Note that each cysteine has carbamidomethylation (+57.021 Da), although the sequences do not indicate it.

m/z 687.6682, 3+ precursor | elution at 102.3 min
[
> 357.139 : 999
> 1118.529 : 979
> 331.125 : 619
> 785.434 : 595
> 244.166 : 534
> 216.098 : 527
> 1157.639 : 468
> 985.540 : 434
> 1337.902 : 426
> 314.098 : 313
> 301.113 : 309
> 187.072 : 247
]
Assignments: 331.13 b3, 785.43 y7, 216.10 b2, 1157.64 y11, 314.10 b3-NH3, 301.11 internal NDA, 187.07 internal DA
Rank 1: TNDAAGDGTTTATVLAHAM(+15.99)VK [0.30]; alternatively TNDAAGDGTTTATVLAH(+15.99)AMVK [0.10]

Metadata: Conditions of this sample: organism: Trichodesmium; material: colonies of mixed morphology; setting: open ocean surface, subtropical Atlantic; extract: SDS protein extract, tryptic digest. The protease used was trypsin. Data were collected on Q Exactive HF.